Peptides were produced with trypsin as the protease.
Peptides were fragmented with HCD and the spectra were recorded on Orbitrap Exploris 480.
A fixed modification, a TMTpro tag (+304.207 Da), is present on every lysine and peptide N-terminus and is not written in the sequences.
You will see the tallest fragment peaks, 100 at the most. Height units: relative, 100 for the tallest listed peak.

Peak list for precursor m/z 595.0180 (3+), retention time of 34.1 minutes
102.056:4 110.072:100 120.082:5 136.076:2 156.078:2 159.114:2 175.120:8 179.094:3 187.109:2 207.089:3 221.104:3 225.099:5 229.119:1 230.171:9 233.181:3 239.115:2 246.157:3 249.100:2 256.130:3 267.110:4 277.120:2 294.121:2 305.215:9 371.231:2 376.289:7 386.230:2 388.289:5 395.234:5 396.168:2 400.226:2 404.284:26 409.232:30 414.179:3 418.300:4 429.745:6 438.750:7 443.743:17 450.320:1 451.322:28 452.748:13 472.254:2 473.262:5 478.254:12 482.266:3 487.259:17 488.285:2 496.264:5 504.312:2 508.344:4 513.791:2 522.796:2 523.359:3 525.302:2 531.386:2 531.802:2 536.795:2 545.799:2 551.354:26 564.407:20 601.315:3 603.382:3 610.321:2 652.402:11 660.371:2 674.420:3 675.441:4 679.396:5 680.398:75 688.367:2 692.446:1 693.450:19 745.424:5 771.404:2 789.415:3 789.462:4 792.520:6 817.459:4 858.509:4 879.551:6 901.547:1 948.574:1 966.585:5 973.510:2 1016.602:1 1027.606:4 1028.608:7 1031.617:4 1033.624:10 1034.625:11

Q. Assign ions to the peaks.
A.
451.32 y1
564.41 y2
693.45 y3
792.52 y4
879.55 y5
966.59 y6
404.28 b1
551.35 b2
680.40 b3
817.46 b4
409.23 b4^2
452.75 b5^2
496.26 b6^2
545.80 b7^2
610.32 b8^2
675.44 y3-H2O
948.57 y6-H2O
400.23 b4-H2O^2
443.74 b5-H2O^2
973.51 b6-H2O
487.26 b6-H2O^2
536.80 b7-H2O^2
601.32 b8-H2O^2
376.29 a1
523.36 a2
652.40 a3
789.46 a4
159.11 int(SV-CO)
187.11 int(SV)
207.09 int(HS-H2O)
225.10 int(HS)
229.12 int(VE)
239.12 int(EH-CO)
249.10 int(EH-H2O)
267.11 int(EH)
277.12 int(FE)
396.17 int(FEH-H2O)
414.18 int(FEH)
102.06 imm. E
110.07 imm. H
120.08 imm. F
305.22 cleaved tag

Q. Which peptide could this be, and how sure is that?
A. VFEHSSVELK, probability 0.99
Further peaks fit a co-eluting peptide: YGYTHLSAGELLR (3+), giving y1 175.12, b2 525.30, b3 688.37, y7 745.42, b4 789.42, y8 858.51